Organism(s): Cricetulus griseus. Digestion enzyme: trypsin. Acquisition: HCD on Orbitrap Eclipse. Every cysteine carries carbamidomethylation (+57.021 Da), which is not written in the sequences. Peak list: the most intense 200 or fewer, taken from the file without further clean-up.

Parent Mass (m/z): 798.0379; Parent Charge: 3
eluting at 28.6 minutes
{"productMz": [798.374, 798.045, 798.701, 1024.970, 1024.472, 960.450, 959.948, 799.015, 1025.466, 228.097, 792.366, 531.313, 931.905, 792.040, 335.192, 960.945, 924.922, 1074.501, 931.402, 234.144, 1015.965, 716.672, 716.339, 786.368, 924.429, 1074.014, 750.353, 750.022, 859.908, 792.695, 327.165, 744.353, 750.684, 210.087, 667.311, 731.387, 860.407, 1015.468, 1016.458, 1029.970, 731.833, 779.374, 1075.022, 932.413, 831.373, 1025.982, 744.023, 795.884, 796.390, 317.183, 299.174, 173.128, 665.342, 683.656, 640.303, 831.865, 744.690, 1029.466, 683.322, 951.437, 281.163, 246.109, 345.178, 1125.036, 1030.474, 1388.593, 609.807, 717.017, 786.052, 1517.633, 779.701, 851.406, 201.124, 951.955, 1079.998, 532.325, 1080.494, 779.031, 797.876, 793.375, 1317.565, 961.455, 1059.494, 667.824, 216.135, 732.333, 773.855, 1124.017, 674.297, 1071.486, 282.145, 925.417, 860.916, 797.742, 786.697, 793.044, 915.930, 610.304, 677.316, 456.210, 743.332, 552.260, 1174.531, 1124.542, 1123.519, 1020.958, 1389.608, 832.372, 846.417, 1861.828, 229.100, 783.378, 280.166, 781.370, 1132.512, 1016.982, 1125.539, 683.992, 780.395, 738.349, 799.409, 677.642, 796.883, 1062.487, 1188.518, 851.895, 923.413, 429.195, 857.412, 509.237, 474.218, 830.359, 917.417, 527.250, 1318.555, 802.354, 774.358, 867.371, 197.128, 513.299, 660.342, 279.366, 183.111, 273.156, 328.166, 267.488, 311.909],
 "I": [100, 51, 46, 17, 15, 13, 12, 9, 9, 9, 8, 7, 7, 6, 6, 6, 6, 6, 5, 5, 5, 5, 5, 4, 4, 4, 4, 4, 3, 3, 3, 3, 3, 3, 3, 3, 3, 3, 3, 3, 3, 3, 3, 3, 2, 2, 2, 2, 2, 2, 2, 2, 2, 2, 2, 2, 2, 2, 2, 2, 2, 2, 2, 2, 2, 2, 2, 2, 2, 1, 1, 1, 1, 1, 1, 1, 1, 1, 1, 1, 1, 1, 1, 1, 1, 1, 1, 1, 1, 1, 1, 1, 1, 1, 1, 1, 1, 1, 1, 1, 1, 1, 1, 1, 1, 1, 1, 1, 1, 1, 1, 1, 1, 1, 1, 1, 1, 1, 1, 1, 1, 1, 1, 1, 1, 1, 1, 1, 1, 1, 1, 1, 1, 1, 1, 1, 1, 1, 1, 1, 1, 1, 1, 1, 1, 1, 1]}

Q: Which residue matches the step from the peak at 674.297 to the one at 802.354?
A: The two peaks differ by 128.057; this matches glutamine (Q), residue mass 128.059.

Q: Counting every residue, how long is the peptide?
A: It contains 22 residues.

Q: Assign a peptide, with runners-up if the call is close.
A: GSTVEAEQKEDRSEDAEPVTSK
Probability: 99%

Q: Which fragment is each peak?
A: 173.13 is int(TV-CO) | 183.11 is int(TV-H2O) | 197.13 is int(PV) | 201.12 is int(TV) | 216.14 is y2-H2O | 228.10 is b3-H2O | 229.10 is b3-H2O iso1 | 234.14 is y2 | 246.11 is b3 | 317.18 is y3-H2O | 327.17 is b4-H2O | 328.17 is b4-H2O iso1 | 335.19 is y3 | 345.18 is b4 | 429.20 is int(VEAE) | 456.21 is b5-H2O | 474.22 is b5 | 513.30 is y5-H2O | 527.25 is b6-H2O | 531.31 is y5 | 609.81 is y11++ | 610.30 is y11++ iso1 | 660.34 is y6 | 667.31 is y12++ | 674.30 is b7 | 716.34 is y19+++ | 716.67 is y19+++ iso1 | 731.39 is y7 | 731.83 is y13++ | 732.33 is y13++ iso1 | 750.02 is y20+++ | 750.35 is y20+++ iso1 | 750.68 is y20+++ iso2 | 773.86 is b14++ | 774.36 is a8 | 779.03 is y21+++ | 792.04 is precursor-H2O+++ | 795.88 is y14++ | 796.39 is y14++ iso1 | 798.05 is precursor+++ | 798.37 is precursor+++ iso1 | 802.35 is b8 | 831.37 is b15++ | 846.42 is y8 | 851.41 is y15-NH3++ | 859.91 is y15++ | 860.41 is y15++ iso1 | 860.92 is y15++ iso2 | 915.93 is y16-NH3++ | 924.43 is y16++ | 931.40 is b17++ | 931.91 is b17++ iso1 | 932.41 is b17++ iso2 | 951.44 is y17-NH3++ | 959.95 is y17++ | 960.45 is y17++ iso1 | 960.95 is y17++ iso2 | 961.46 is y17++ iso3 | 1015.47 is y18-H2O++ | 1015.97 is y18-NH3++ | 1020.96 is b19-NH3++ | 1024.47 is y18++ | 1024.97 is y18++ iso1 | 1025.47 is y18++ iso2 | 1029.47 is b19++ | 1029.97 is b19++ iso1 | 1030.47 is b19++ iso2 | 1059.49 is b10 | 1062.49 is y10 | 1071.49 is b20-NH3++ | 1074.01 is y19++ | 1080.00 is b20++ | 1080.49 is b20++ iso1 | 1123.52 is b21++ | 1124.02 is b21++ iso1 | 1124.54 is y20++ | 1125.04 is y20++ iso1 | 1125.54 is y20++ iso2 | 1174.53 is b11 | 1861.83 is b17